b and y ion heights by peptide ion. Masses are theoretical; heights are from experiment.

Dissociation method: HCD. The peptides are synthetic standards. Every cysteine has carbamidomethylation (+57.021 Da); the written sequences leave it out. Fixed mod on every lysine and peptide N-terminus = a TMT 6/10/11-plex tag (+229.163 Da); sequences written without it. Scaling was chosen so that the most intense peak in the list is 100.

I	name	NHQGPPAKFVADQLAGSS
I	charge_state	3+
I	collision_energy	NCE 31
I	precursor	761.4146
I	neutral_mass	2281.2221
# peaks
106.05/5 y1
193.08/19 y2
250.10/5 y3
305.17/12 b3^2+
321.14/7 y4
333.68/21 b4^2+
344.21/7 b1
382.21/14 b5^2+
434.22/5 y5
466.25/5 b7^2+
481.27/26 b2
562.28/5 y6
609.33/21 b3
644.88/23 b8^2+
666.35/26 b4
711.89/2 y12^2+
718.41/23 b9^2+
767.95/40 b10^2+
803.47/28 b11^2+
808.95/5 y14^2+
837.46/2 y15^2+
860.46/2 b6
860.98/79 b12^2+
925.01/100 b13^2+
981.55/49 b14^2+
1017.07/30 b15^2+
1045.58/16 b16^2+

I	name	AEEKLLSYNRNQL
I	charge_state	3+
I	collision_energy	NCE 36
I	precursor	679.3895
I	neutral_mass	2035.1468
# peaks
132.10/5 y1
260.16/5 y2
301.21/24 b1
374.20/2 y3
430.25/26 b2
458.78/48 b4^2+
515.32/74 b5^2+
530.30/7 y4
559.29/25 b3
571.86/100 b6^2+
615.38/67 b7^2+
644.35/12 y5
696.91/26 b8^2+
739.44/29 y10^2+
753.93/39 b9^2+
803.96/23 y11^2+
807.41/12 y6
831.98/5 b10^2+
868.48/23 y12^2+
889.00/5 b11^2+
894.44/47 y7
1007.53/24 y8
1120.61/11 y9

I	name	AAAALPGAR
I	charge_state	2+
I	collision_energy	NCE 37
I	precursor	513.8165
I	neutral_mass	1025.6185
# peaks
175.12/20 y1
246.16/1 y2
301.21/11 b1
372.24/8 b2
400.23/13 y4
443.28/17 b3
513.31/10 y5
514.32/100 b4
584.35/5 y6
627.40/37 b5
655.39/8 y7
726.43/16 y8
781.48/4 b7

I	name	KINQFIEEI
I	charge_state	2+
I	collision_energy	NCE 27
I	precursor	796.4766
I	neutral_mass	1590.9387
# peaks
132.10/2 y1
261.14/1 y2
390.19/3 y3
471.81/6 b4^2+
503.27/1 y4
545.34/26 b5^2+
587.43/2 b1
601.89/55 b6^2+
650.34/1 y5
666.41/62 b7^2+
700.51/2 b2
730.93/100 b8^2+
814.56/2 b3
942.61/3 b4
1089.68/4 b5
1202.77/4 b6
1331.81/2 b7

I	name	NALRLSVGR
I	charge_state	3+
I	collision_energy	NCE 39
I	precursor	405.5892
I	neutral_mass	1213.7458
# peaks
175.12/39 y1
232.14/18 y2
331.21/19 y3
342.72/26 b4^2+
344.21/43 b1
399.26/4 b5^2+
400.76/6 y7^2+
415.25/100 b2
418.24/71 y4
436.28/13 y8^2+
442.78/27 b6^2+
492.31/7 b7^2+
520.82/20 b8^2+
528.33/27 b3
531.32/69 y5
884.55/3 b6

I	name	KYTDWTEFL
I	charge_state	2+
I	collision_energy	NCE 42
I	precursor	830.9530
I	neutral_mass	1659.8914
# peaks
132.10/3 y1
279.17/6 y2
483.79/100 b4^2+
576.83/13 b5^2+
587.43/8 b1
627.35/11 b6^2+
691.87/6 b7^2+
750.49/2 b2
851.54/2 b3
966.57/15 b4
1152.65/1 b5
1253.69/1 b6
1382.74/1 b7

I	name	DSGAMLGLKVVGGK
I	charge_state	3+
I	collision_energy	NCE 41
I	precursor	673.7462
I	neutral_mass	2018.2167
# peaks
345.20/54 b1
376.28/53 y1
432.23/15 b2
433.30/28 y2
489.25/22 b3
490.32/100 y3
523.36/18 y6^2+
560.29/68 b4
579.90/5 y7^2+
589.39/83 y4
608.41/25 y8^2+
664.96/9 y9^2+
666.39/95 b9^2+
688.46/54 y5
691.33/73 b5
715.93/35 b10^2+
730.48/10 y10^2+
765.46/19 b11^2+
793.97/7 b12^2+
794.50/12 y12^2+
804.41/40 b6
822.48/5 b13^2+
838.02/22 y13^2+
861.43/54 b7
974.52/32 b8
1045.71/9 y6
1215.82/11 y8
1430.84/4 b10

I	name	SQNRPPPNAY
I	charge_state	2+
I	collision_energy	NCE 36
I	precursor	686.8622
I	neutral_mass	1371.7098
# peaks
182.08/9 y1
253.12/6 y2
317.20/24 b1
406.73/7 b5^2+
445.26/25 b2
455.26/12 b6^2+
464.21/12 y4
503.79/10 b7^2+
559.30/19 b3
560.81/44 b8^2+
561.27/64 y5
596.33/14 b9^2+
658.32/100 y6
715.40/37 b4
814.42/13 y7
928.46/12 y8
1056.52/20 y9

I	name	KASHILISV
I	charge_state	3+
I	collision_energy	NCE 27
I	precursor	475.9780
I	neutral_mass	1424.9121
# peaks
118.09/4 y1
205.12/26 y2
318.20/5 y3
431.29/14 y4
441.78/66 b4^2+
498.32/71 b5^2+
554.87/100 b6^2+
611.41/25 b7^2+
654.92/5 b8^2+

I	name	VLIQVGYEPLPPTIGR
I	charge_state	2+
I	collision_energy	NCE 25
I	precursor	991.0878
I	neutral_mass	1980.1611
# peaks
175.12/9 y1
232.14/18 y2
329.24/65 b1
345.22/5 y3
442.32/68 b2
446.27/2 y4
543.32/10 y5
555.41/82 b3
640.38/93 y6
683.47/73 b4
753.46/3 y7
782.53/89 b5
839.56/20 b6
850.51/100 y8
979.56/26 y9
1002.62/27 b7
1131.66/77 b8
1142.62/17 y10
1199.64/93 y11
1228.71/4 b9
1298.71/44 y12
1341.80/70 b10
1426.77/58 y13
1539.85/31 y14
1652.94/38 y15
1750.04/3 b14

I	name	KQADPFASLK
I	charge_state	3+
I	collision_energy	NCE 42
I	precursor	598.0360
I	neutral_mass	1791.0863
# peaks
294.22/5 b1^2+
358.25/10 b2^2+
376.28/22 y1
393.77/6 b3^2+
451.28/100 b4^2+
489.36/8 y2
499.81/6 b5^2+
573.34/6 b6^2+
576.39/15 y3
587.43/4 b1
608.86/3 b7^2+
647.43/13 y4
652.37/2 b8^2+
715.49/2 b2
786.52/1 b3
794.50/4 y5
891.55/17 y6
901.55/9 b4

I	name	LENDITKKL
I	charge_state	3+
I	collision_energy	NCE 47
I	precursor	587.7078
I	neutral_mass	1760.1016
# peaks
343.25/53 b1
423.81/3 y3^2+
472.30/37 b2
474.34/9 y4^2+
489.36/33 y2
530.88/21 y5^2+
586.34/15 b3
588.39/7 y6^2+
636.88/3 b7^2+
645.41/5 y7^2+
701.37/100 b4
709.93/3 y8^2+
814.45/12 b5
846.62/4 y3
915.50/10 b6
947.67/7 y4